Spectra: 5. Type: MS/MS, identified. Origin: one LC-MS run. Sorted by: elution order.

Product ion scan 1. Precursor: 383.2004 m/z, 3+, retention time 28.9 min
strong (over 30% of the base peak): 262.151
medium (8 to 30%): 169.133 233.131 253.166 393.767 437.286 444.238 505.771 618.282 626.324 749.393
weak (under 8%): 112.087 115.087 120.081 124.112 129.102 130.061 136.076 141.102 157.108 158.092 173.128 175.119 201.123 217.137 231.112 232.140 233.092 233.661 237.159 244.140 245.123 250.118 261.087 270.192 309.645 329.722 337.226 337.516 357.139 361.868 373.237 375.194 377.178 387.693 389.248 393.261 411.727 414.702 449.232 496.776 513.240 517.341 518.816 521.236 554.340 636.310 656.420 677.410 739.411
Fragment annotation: {"175.119": "y1", "262.151": "y2", "377.178": "y3", "521.236": "y5", "618.282": "y6", "309.645": "y6²⁺", "387.693": "y7²⁺", "444.238": "y8²⁺", "157.108": "y1-H2O", "158.092": "y1-NH3", "244.140": "y2-H2O", "245.123": "y2-NH3", "233.131": "a2", "361.868": "prec-CH4SO³⁺", "270.192": "int. LR", "357.139": "int. PGSD", "112.087": "imm R-NH3"}
Top candidate: M(+15.99)ILRPGSDSR (near certain, 99%)
Mods: oxidation on M1; Precursor mass error: -1.9 ppm; Order not shown by the fragments: M1-I2, G6-S7

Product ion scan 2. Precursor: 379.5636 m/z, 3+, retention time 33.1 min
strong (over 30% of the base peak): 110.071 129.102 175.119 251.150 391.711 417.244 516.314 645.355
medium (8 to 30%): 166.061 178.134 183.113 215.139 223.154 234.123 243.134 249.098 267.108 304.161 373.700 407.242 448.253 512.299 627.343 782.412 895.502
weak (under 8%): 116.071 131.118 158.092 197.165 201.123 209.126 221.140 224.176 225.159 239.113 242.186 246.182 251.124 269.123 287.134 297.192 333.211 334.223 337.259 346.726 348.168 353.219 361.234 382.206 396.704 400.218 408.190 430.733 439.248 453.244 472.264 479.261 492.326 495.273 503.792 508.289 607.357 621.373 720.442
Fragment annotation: {"175.119": "y1", "304.161": "y2", "417.244": "y3", "209.126": "y3²⁺", "516.314": "y4", "645.355": "y5", "782.412": "y6", "391.711": "y6²⁺", "895.502": "y7", "448.253": "y7²⁺", "512.299": "y8²⁺", "242.186": "b2", "492.326": "b4", "621.373": "b5", "720.442": "b6", "158.092": "y1-NH3", "287.134": "y2-NH3", "400.218": "y3-NH3", "627.343": "y5-H2O", "439.248": "y7-H2O²⁺", "503.792": "y8-NH3²⁺", "224.176": "b2-H2O", "225.159": "b2-NH3", "337.259": "b3-H2O", "215.139": "int. LE-CO", "223.154": "int. LH-CO", "239.113": "int. HE-CO", "243.134": "int. LE", "249.098": "int. HE-H2O", "251.150": "int. LH", "267.108": "int. HE", "479.261": "int. LHEV", "508.289": "int. KLHE", "110.071": "imm H"}
Top candidate: IKLHEVLER (near certain, 99%)
Mods: none; Precursor mass error: -2.1 ppm; Order not shown by the fragments: none

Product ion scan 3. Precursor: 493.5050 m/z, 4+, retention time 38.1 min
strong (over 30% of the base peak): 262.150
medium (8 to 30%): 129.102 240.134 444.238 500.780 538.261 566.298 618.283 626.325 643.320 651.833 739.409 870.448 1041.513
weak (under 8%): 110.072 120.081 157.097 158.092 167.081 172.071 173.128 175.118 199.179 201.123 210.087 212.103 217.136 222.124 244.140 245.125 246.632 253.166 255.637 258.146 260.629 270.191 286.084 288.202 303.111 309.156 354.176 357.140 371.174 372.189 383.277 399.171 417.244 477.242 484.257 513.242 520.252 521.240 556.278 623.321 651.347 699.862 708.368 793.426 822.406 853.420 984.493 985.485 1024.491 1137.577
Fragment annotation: {"175.118": "y1", "262.150": "y2", "521.240": "y5", "618.283": "y6", "444.238": "y8²⁺", "500.780": "y9²⁺", "566.298": "y10²⁺", "623.321": "y11²⁺", "651.833": "y12²⁺", "708.368": "y13²⁺", "258.146": "b2", "372.189": "b3", "556.278": "b5", "484.257": "b13³⁺", "158.092": "y1-NH3", "244.140": "y2-H2O", "245.125": "y2-NH3", "870.448": "y8-NH3", "643.320": "y12-NH3²⁺", "699.862": "y13-NH3²⁺", "240.134": "b2-H2O", "354.176": "b3-H2O", "538.261": "b5-H2O", "651.347": "b6-H2O", "822.406": "b8-H2O", "172.071": "int. GN", "173.128": "int. SL-CO", "201.123": "int. SL", "212.103": "int. NP", "270.191": "int. LR", "303.111": "int. GNM", "357.140": "int. PGSD", "383.277": "int. ILR"}
Top candidate: Q(+0.98)KNPSLGNMILRPGSDSR (very likely, 95%)
Mods: deamidation on Q1; Precursor mass error: -4.8 ppm; Order not shown by the fragments: Q1-K2, P4-S5, L11-R12, G14-D16

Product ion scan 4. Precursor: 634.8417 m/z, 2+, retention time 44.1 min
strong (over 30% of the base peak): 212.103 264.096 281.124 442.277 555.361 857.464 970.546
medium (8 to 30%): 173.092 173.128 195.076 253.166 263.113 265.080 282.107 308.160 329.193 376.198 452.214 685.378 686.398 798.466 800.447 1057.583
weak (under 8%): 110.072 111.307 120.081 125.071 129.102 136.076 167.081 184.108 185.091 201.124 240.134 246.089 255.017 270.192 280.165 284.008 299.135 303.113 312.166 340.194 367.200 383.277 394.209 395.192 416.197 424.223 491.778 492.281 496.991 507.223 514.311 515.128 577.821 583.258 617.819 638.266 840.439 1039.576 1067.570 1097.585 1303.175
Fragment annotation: {"173.092": "y2", "329.193": "y3", "442.277": "y4", "555.361": "y5", "686.398": "y6", "800.447": "y7", "857.464": "y8", "970.546": "y9", "1057.583": "y10", "577.821": "y11²⁺", "212.103": "b2", "299.135": "b3", "312.166": "y3-NH3", "840.439": "y8-NH3", "1039.576": "y10-H2O", "195.076": "b2-NH3", "281.124": "b3-H2O", "282.107": "b3-NH3", "394.209": "b4-H2O", "395.192": "b4-NH3", "452.214": "b5-NH3", "184.108": "a2", "167.081": "int. PS-H2O", "173.128": "int. SL-CO", "185.091": "int. PS", "201.124": "int. SL", "246.089": "int. NM", "270.192": "int. LR", "303.113": "int. GNM", "383.277": "int. ILR", "416.197": "int. LGNM"}
Top candidate: NPSLGNMILRPG (near certain, 99%)
Mods: none; Precursor mass error: -1.5 ppm; Order not shown by the fragments: P11-G12

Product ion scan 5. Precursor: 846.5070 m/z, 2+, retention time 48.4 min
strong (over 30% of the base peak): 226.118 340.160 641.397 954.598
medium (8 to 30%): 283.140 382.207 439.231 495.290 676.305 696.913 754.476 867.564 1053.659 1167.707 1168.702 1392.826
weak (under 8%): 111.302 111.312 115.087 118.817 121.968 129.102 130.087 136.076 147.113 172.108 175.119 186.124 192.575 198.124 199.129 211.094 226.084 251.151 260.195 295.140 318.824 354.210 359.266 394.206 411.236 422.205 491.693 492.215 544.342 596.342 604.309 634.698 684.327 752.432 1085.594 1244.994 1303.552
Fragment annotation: {"147.113": "y1", "260.195": "y2", "359.266": "y3", "544.342": "y5", "641.397": "y6", "754.476": "y7", "867.564": "y8", "954.598": "y9", "1053.659": "y10", "1167.707": "y11", "1392.826": "y13", "696.913": "y13²⁺", "129.102": "y1-H2O", "130.087": "y1-NH3", "198.124": "int. PQ-CO", "226.118": "int. PQ", "283.140": "int. PGQ", "340.160": "int. PQN", "382.207": "int. PGQV", "439.231": "int. VPQN", "495.290": "int. PGQVI", "1168.702": "y11 13C"}
Top candidate: LSVPQNVSLLPGQVIK (near certain, 99%)
Mods: none; Precursor mass error: +0.8 ppm; Order not shown by the fragments: L1-V3, P4-Q5, G12-Q13

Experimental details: Taxonomy: Homo sapiens. Fragmentation technique: HCD.